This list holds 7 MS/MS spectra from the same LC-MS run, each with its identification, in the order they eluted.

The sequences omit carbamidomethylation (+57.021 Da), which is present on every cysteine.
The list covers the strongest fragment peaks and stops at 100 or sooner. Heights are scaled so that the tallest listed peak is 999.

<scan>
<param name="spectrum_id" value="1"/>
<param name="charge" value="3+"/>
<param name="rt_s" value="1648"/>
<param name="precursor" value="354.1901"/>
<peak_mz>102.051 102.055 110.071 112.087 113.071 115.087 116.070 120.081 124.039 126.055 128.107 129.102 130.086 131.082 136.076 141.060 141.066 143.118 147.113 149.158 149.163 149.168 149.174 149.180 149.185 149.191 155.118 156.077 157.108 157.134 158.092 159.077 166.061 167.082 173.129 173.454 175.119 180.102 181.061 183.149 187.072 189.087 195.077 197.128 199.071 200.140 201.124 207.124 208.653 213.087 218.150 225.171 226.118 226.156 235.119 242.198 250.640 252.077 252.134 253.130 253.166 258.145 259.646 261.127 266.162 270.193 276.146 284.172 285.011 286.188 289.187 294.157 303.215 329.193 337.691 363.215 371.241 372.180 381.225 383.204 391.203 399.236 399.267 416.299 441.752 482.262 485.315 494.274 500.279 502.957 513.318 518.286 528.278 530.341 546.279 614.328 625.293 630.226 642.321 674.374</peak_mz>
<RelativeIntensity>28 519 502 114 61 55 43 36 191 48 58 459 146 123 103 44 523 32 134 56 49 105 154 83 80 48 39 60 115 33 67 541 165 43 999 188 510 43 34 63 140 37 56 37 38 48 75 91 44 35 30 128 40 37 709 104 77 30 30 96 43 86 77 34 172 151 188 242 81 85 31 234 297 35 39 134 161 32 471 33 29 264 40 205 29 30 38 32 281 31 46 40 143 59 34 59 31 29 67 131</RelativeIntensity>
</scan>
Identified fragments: {"159.077": "a2", "102.055": "imm E", "110.071": "imm H", "381.225": "y3", "129.102": "y1-H2O", "284.172": "y2", "266.162": "y2-H2O", "130.086": "y1-NH3", "187.072": "b2", "363.215": "y3-H2O", "147.113": "y1", "674.374": "y6", "259.646": "y4(2+)", "518.286": "y4", "337.691": "y6(2+)"}
Ranking:
- GESIGVHPHK, probability 99%
Theoretical neutral mass: 1059.5461 Da | Protein: Cupin domain protein (pmi, D5RFS1) | Measured neutral mass: 1059.548 Da | Residues whose order the peaks leave open: G1-E2, S3-I4, G5-V6
Probable second peptide in the scan: RIEENIKR (3+), giving y1 175.119, b2 270.193, y2 303.215, b3 399.236, y3 416.299, b4 528.278, y4 530.341, b5 642.321

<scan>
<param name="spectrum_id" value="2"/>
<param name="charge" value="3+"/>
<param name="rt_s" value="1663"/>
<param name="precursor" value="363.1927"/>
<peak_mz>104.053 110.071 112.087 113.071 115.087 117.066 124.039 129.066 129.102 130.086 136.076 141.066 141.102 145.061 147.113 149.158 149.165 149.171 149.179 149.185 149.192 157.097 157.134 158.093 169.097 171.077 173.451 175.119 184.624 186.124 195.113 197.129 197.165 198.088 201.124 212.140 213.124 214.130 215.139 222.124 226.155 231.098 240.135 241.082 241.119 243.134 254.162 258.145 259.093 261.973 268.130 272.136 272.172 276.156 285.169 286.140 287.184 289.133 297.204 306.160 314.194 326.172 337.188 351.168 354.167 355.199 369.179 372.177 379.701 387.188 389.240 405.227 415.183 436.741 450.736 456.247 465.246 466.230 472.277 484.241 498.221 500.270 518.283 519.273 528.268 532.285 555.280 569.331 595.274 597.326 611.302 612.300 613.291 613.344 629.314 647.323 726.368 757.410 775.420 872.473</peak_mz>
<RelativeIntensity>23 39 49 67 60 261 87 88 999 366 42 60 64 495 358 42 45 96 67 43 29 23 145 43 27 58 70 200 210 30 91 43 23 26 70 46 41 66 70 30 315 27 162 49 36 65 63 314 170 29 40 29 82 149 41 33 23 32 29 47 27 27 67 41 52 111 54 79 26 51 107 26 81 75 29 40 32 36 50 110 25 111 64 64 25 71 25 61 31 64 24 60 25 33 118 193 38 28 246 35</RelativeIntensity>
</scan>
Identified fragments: {"129.102": "y1-H2O", "145.061": "b2", "130.086": "y1-NH3", "147.113": "y1", "258.145": "y2-H2O", "117.066": "a2", "775.420": "y6", "647.323": "y5", "276.156": "y2", "629.314": "y5-H2O", "500.270": "y4-H2O", "355.199": "internal PKE", "484.241": "internal PKEE", "389.240": "y3", "372.177": "internal EEI", "436.741": "y7(2+)", "337.188": "internal PKE-H2O", "518.283": "y4", "597.326": "internal PKEEI", "369.179": "internal KEE-H2O", "354.167": "internal EEI-H2O", "387.188": "internal KEE", "726.368": "internal PKEEIE", "872.473": "y7", "757.410": "y6-H2O", "379.701": "y6-NH3(2+)", "198.088": "b3-H2O"}
Ranking:
- SGAPKEEIEK, probability 99%
Theoretical neutral mass: 1086.5557 Da | Protein: Putative enoyl-[acyl-carrier-protein] reductase II (fabI, D5RC53) | Measured neutral mass: 1086.556 Da | Residues whose order the peaks leave open: S1-G2

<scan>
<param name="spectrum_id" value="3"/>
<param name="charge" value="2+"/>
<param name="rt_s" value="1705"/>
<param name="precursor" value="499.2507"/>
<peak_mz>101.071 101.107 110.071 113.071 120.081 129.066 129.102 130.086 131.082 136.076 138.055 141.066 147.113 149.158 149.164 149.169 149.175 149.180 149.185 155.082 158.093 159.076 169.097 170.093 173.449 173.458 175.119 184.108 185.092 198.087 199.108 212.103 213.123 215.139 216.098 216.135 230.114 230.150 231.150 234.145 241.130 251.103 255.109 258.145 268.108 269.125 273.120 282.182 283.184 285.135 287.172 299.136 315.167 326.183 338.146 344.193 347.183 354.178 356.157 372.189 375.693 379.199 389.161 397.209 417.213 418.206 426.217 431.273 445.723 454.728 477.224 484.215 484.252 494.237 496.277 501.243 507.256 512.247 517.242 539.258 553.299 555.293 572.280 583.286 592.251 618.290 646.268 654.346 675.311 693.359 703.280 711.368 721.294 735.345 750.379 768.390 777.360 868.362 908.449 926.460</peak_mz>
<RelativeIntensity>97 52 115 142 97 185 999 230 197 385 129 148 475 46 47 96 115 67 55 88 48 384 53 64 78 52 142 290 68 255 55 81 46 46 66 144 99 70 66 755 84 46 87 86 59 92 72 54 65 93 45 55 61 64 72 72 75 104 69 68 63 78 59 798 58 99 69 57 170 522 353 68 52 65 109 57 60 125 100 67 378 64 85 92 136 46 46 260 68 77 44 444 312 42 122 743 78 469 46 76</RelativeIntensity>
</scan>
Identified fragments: {"129.102": "y1-H2O", "397.209": "y3", "234.145": "y2", "768.390": "y8", "454.728": "y10-H2O(2+)", "147.113": "y1", "711.368": "y7", "136.076": "imm Y", "159.076": "internal GT", "553.299": "y5", "654.346": "y6", "198.087": "internal GTG-H2O", "130.086": "y1-NH3", "131.082": "internal GT-CO", "129.066": "b2", "141.066": "internal GT-H2O", "216.135": "y2-H2O", "750.379": "y8-H2O", "496.277": "y4", "230.114": "b3", "101.071": "a2", "269.125": "b4-H2O", "583.286": "b8-H2O", "258.145": "internal TGV", "212.103": "b3-H2O", "379.199": "y3-H2O", "693.359": "y7-H2O", "926.460": "y10", "347.183": "y7-H2O(2+)", "273.120": "internal GTGG", "426.217": "y9-H2O(2+)", "484.215": "b7-H2O", "216.098": "internal GTG", "375.693": "y8-H2O(2+)", "315.167": "internal GTGV", "101.107": "imm K", "908.449": "y10-H2O", "251.103": "internal YS"}
Ranking:
- AGTGGTGVYSK, probability 99%
Theoretical neutral mass: 996.4876 Da | Protein: Fusobacterium outer membrane protein family (HMPREF0397_1154, D5RD69) | Measured neutral mass: 996.487 Da | Residues whose order the peaks leave open: none

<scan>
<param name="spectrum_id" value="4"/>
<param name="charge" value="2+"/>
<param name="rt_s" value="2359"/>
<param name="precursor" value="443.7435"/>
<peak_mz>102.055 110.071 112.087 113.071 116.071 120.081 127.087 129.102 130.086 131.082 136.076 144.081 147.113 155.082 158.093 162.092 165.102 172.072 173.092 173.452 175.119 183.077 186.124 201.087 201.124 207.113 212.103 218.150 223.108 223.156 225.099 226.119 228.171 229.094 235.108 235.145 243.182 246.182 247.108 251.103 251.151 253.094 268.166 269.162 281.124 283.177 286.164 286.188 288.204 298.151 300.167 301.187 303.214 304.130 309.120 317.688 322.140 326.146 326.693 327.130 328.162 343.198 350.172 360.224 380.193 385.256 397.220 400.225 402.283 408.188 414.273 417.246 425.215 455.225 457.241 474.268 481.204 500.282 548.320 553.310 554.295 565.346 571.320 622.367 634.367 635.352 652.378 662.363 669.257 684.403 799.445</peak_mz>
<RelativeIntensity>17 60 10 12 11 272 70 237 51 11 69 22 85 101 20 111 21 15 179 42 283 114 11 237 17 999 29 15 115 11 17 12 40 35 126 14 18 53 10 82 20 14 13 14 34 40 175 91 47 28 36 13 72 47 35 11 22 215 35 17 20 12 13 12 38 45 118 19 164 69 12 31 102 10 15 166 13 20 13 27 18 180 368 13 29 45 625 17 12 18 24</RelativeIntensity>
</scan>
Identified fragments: {"207.113": "a2", "652.378": "y5", "175.119": "y1", "120.081": "imm F", "565.346": "y4", "402.283": "y3", "235.108": "b2", "223.108": "internal SY-CO", "286.188": "y2-NH3", "251.103": "internal SY", "303.214": "y2", "136.076": "imm Y", "304.130": "b3-H2O", "385.256": "y3-NH3", "635.352": "y5-NH3", "283.177": "y4(2+)", "228.171": "internal VK", "326.693": "y5(2+)", "634.367": "y5-H2O", "799.445": "y6", "322.140": "b3", "158.093": "y1-NH3", "400.225": "y6(2+)", "350.172": "internal SYV", "548.320": "y4-NH3", "317.688": "y5-H2O(2+)", "112.087": "imm R-NH3"}
Ranking:
- SFSYVKR, probability 99%
Theoretical neutral mass: 885.4709 Da | Protein: Beta-eliminating lyase (tnaA, D5RF17) | Measured neutral mass: 885.472 Da | Residues whose order the peaks leave open: none
Probable second peptide in the scan: EAIPGGNVK (2+), giving y1 147.113, b2 201.087, y2 246.182, y3 360.224, y4 417.246, y5 474.268, y6 571.320, y7 684.403

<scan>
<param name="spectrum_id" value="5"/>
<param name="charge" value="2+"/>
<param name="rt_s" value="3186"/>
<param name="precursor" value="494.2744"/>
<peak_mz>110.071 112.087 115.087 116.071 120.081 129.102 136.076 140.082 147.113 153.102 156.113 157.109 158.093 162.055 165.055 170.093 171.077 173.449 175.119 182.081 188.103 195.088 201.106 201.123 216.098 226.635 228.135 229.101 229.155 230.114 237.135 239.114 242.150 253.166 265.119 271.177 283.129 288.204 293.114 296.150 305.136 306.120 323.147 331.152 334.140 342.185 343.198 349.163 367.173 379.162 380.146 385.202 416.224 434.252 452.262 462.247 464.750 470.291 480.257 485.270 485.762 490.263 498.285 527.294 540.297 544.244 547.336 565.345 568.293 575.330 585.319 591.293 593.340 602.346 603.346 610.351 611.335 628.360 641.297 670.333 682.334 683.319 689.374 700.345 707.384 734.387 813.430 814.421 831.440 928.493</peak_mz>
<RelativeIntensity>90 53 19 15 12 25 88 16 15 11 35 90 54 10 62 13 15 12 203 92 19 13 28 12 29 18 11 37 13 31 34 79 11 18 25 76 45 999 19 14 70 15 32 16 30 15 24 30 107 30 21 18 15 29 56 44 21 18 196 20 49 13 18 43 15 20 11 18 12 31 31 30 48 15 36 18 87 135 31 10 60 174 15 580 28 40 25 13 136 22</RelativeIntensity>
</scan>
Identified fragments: {"288.204": "y2", "700.345": "b6", "175.119": "y1", "683.319": "b6-NH3", "831.440": "y7", "157.109": "y1-H2O", "271.177": "y2-NH3", "682.334": "b6-H2O", "158.093": "y1-NH3", "112.087": "imm R-NH3", "485.762": "p-NH3(2+)", "734.387": "y6", "229.101": "internal PM", "603.346": "y5", "237.135": "b2-NH3", "585.319": "b5", "201.106": "internal PM-CO", "813.430": "b7", "544.244": "internal PMLSD", "485.270": "p-H2O(2+)", "498.285": "b4", "385.202": "b3", "470.291": "a4", "342.185": "internal PML", "416.224": "y7(2+)", "490.263": "y4", "814.421": "y7-NH3", "201.123": "internal LS", "568.293": "b5-NH3"}
Ranking:
- RPMLSDLR, probability 99%
Theoretical neutral mass: 986.5331 Da | Protein: Replicative DNA helicase (dnaB, D5RCV0) | Measured neutral mass: 986.534 Da | Residues whose order the peaks leave open: none

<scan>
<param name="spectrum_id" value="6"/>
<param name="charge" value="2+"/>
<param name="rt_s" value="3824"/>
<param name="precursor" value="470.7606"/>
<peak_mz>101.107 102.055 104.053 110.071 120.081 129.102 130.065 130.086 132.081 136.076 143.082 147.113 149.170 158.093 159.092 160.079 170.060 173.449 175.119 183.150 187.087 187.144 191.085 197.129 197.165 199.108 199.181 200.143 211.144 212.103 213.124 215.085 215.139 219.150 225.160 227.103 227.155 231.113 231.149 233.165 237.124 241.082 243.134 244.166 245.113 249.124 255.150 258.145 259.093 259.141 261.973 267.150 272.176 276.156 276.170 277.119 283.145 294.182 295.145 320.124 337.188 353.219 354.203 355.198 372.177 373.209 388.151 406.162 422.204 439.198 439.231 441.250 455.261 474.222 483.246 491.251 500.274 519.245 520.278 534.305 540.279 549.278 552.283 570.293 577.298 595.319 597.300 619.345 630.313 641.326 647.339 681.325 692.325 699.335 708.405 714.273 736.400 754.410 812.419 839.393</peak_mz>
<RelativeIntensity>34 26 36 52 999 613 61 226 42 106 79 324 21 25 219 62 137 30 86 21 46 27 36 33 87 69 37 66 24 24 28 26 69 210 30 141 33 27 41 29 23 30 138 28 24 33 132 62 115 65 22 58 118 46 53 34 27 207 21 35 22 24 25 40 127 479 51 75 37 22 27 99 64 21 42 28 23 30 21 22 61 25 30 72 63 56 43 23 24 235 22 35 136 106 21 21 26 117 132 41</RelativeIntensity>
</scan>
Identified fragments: {"120.081": "imm F", "129.102": "y1-H2O", "147.113": "y1", "130.086": "y1-NH3", "294.182": "y2", "812.419": "y6", "372.177": "internal LEE", "699.335": "y5", "441.250": "y3", "406.162": "internal EEF", "570.293": "y4", "276.170": "y2-H2O", "388.151": "internal EEF-H2O", "483.246": "b4-NH3", "681.325": "y5-H2O", "101.107": "a1", "552.283": "y4-H2O", "225.160": "b2-NH3", "519.245": "internal LEEF", "102.055": "imm E", "354.203": "b3-NH3", "353.219": "b3-H2O", "630.313": "b5-NH3", "619.345": "a5", "500.274": "b4", "647.339": "b5"}
Ranking:
- KLEEFFK, probability 95%
Theoretical neutral mass: 939.5066 Da | Measured neutral mass: 939.507 Da | Residues whose order the peaks leave open: none
Probable second peptide in the scan: WLTTYTR (2+), giving y1 175.119, y3 439.231, y4 540.279, y5 641.326, y6 754.410

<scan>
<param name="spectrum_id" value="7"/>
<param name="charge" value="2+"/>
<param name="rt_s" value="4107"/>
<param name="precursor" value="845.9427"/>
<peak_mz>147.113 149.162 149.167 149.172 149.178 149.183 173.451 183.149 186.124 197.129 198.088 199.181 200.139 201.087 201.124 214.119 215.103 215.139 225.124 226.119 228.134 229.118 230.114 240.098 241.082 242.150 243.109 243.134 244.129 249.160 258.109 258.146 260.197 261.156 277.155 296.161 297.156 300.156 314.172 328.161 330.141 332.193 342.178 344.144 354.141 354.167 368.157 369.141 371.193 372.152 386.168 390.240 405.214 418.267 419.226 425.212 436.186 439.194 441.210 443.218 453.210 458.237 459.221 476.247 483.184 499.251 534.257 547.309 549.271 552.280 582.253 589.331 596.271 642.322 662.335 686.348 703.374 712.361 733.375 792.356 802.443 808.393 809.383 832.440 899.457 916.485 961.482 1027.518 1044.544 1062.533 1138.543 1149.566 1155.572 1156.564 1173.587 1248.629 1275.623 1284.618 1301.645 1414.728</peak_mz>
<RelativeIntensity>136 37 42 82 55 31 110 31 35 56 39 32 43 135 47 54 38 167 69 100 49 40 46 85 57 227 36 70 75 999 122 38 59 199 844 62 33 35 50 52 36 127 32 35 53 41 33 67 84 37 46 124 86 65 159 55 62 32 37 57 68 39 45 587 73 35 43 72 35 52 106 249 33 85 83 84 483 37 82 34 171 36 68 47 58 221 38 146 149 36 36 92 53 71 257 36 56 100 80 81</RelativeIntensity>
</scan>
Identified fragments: {"249.160": "a2", "277.155": "b2", "476.247": "y5", "703.374": "y7", "1173.587": "y11", "589.331": "y6", "242.150": "internal LQ", "916.485": "y9", "261.156": "y2", "802.443": "y8", "419.226": "y4", "1044.544": "y10", "1027.518": "y10-NH3", "147.113": "y1", "332.193": "y3", "390.240": "b3", "258.109": "internal QE", "1284.618": "y12-NH3", "405.214": "internal YLQ", "642.322": "y12-H2O(2+)", "240.098": "internal QE-H2O", "686.348": "y7-NH3", "371.193": "internal LQE", "1414.728": "y13", "1301.645": "y12", "244.129": "y2-NH3", "1156.564": "y11-NH3", "899.457": "y9-NH3", "214.119": "internal NV", "1155.572": "y11-H2O", "354.141": "internal EQN-H2O", "328.161": "internal NVN", "228.134": "internal NI", "230.114": "internal QE-CO", "386.168": "internal QEQ", "459.221": "y5-NH3", "200.139": "internal NI-CO", "534.257": "internal YLQE", "458.237": "y5-H2O", "258.146": "internal IGS", "372.152": "internal EQN", "330.141": "internal GSAN", "243.109": "internal QN", "186.124": "internal NV-CO", "499.251": "internal LQEQ", "368.157": "internal QEQ-H2O", "342.178": "internal QNV"}
Ranking:
- IYLQEQNVNIGSANK, probability 99%
Theoretical neutral mass: 1689.8686 Da | Protein: UDP-N-acetylglucosamine--N-acetylmuramyl-(pentapeptide) pyrophosphoryl-undecaprenol N-acetylglucosamine transferase (murG, Q8R5N5) | Measured neutral mass: 1689.871 Da | Residues whose order the peaks leave open: I1-Y2

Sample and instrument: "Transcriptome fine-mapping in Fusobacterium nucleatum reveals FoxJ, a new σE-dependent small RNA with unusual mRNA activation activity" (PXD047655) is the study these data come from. Origin (species): Fusobacterium nucleatum subsp. nucleatum ATCC 23726. Recorded for this sample: strain: ATCC 23726; material: cells; genome: NZ_CP028109.1. Proteins were digested with trypsin. Setup: Orbitrap Fusion, HCD.